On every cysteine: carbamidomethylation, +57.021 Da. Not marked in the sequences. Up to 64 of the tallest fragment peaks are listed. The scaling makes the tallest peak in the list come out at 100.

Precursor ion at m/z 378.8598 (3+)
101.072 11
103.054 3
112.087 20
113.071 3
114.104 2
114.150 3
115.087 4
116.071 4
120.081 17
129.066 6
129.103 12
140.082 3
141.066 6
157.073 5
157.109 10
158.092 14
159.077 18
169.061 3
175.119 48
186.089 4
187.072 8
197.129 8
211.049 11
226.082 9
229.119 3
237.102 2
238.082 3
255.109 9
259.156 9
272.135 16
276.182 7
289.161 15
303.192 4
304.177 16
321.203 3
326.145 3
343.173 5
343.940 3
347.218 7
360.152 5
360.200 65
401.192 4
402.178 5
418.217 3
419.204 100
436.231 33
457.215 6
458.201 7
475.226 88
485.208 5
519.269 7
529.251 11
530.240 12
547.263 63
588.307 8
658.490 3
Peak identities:
  175.119 y1 +R
  289.161 y2 +N
  360.200 y3 +A
  475.226 y4 +D
  588.307 y5 +L
  304.177 b2 +RF
  419.204 b3 +D
  547.263 b4 +Q
  157.109 y1-H2O
  158.092 y1-NH3
  272.135 y2-NH3
  343.173 y3-NH3
  457.215 y4-H2O
  458.201 y4-NH3
  401.192 b3-H2O
  402.178 b3-NH3
  529.251 b4-H2O
  530.240 b4-NH3
  276.182 a2
  519.269 a4
  159.077 int. DA-CO
  186.089 int. AN
  187.072 int. DA
  229.119 int. LD
  101.072 immonium Q
  112.087 immonium R-NH3
  120.081 immonium F
Peptide: RFDQLDANR
Match confidence: 0.99
PTMs: none | Chemical formula: C47H75N17O16 | Bonds covered: 7 of 8 | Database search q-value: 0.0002 | Protein match: Ca2+ sensor (EF-Hand superfamily) (H16_A3531, Q0K5Y1) | Location: 142-150 | Observed mass: 1133.558 Da

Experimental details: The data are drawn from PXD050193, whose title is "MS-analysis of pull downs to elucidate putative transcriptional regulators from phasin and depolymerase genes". Taxon: Cupriavidus necator H16. Conditions of this sample: strain: Re2058/pCB113 (derived from H16); material: promoter pull-down eluate from crude protein extract; medium: mineral salts medium with canola oil and urea; treatment: promoter DNA pull-down. Digestion of the proteins employed trypsin. The data come from Q Exactive HF. Charge deconvolution was applied to those fragments whose charge was readable.